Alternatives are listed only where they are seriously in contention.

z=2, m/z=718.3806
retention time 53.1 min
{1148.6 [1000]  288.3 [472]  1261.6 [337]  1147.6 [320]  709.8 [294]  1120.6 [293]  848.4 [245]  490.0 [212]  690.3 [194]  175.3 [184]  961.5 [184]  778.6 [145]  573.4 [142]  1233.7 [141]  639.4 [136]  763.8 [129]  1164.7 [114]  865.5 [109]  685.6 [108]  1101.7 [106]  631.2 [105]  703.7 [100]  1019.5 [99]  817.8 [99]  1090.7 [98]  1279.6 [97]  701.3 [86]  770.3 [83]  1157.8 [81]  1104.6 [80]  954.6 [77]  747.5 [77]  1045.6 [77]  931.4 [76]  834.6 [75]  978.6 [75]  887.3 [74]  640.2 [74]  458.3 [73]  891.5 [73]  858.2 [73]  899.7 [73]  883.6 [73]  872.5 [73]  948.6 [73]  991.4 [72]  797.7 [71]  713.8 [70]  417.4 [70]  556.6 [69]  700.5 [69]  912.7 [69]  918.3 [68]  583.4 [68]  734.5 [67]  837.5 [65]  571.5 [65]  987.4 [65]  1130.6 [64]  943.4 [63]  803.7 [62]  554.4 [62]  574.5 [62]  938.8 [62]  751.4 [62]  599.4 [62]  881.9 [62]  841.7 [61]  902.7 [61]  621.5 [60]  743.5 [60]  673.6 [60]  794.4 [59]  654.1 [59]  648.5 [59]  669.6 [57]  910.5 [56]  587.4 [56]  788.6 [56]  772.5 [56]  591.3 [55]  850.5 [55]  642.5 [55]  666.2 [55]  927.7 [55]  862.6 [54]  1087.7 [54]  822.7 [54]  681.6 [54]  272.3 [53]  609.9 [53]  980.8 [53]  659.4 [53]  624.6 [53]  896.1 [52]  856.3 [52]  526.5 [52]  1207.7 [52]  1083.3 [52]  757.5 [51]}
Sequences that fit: {"SAIGELYEREIR": "99%"}
PTMs: none
Formula: C62H102N18O21
Calculated monoisotopic mass: 1434.7467 Da
Error: -0.0 ppm
Explained intensity: 48%
Bond coverage: 9 of 11
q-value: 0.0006
From protein: Neurofilament heavy polypeptide (NEFH, A0A6J0UED7)
Location: 143-154
Organism: Pogona vitticeps
Observed mass: 1434.747 Da
Annotated peaks: 1148.6 b10 | 288.3 y2 | 1261.6 b11 | 1147.6 y9-NH3 | 709.8 precursor-H2O^2+ | 1120.6 a10 | 848.4 y6-NH3 | 490.0 y7^2+ | 175.3 y1 | 961.5 y7-NH3 | 573.4 y4 | 1233.7 a11 | 639.4 y10^2+ | 1164.7 y9 | 865.5 y6 | 1019.5 b9 | 1090.7 y8-NH3 | 978.6 y7 | 458.3 b5 | 417.4 y3 | 734.5 b7 | 571.5 b6 | 1130.6 b10-H2O | 574.5 y4 isotope | 272.3 b3

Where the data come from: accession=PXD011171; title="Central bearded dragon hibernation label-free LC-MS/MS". Sample organism: Pogona vitticeps. The proteins had been digested by trypsin. The instrument was Orbitrap Fusion Lumos. The fragment scans are low resolution (about ±0.5 m/z).